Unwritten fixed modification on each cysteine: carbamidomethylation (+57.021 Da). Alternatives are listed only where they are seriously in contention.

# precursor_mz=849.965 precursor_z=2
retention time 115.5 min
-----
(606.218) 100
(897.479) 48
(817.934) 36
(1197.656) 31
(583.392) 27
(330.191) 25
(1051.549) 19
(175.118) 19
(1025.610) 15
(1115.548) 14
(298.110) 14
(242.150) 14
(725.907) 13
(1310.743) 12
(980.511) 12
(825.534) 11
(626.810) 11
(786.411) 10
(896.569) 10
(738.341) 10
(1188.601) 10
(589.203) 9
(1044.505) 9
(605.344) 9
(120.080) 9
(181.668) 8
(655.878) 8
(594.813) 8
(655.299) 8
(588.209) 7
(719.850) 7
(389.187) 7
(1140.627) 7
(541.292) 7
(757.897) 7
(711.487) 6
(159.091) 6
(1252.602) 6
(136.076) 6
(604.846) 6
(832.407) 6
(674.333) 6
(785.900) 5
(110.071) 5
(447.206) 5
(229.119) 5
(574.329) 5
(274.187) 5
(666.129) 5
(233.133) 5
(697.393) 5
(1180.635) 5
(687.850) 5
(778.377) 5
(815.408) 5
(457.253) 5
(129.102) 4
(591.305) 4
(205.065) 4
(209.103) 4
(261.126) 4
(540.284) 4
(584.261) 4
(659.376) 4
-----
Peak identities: y1 +R 175.12, y2 +V 274.19, y5 +PLV 583.39, y6 +K 711.49, y7 +N 825.53, y8 +A 896.57, y9 +E 1025.61, y10 +D 1140.63, y11 +G 1197.66, y12 +L 1310.74, y12^2 655.88, y14^2 +GM[Oxidation] 757.90, b3 +ALG 242.15, b4 +M[Oxidation] 389.19, y11-NH3 1180.64, y14-CH4SO^2 725.91
Best candidate: ALGM[Oxidation]LGDEANKPLVVR, high, 99%
Elemental formula: C73H127N21O23S
Share of listed intensity explained: 28%
Bonds covered: 12 of 15
Source protein: Succinate--CoA ligase [ADP-forming] subunit beta (sucC, P9WGC5)
Protein positions: 332-347
Species: Mycobacterium tuberculosis
Precursor neutral mass: 1697.915 Da
Probable co-eluting peptide: M[Oxidation]LWHAM[Oxidation]PPELNTAR, 2+, precursor 849.91. Ions: b2 261.13, b3 447.21, y5 574.33, b4 584.26, b5 655.30, y8 897.48, y10 1115.55, y11 1252.60

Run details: Species: Mycobacterium tuberculosis H37Rv. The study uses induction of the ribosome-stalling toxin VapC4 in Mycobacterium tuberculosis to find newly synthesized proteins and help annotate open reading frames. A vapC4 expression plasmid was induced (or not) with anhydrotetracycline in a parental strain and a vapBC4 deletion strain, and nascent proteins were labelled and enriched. enzyme=trypsin. The spectra were recorded on Orbitrap Eclipse.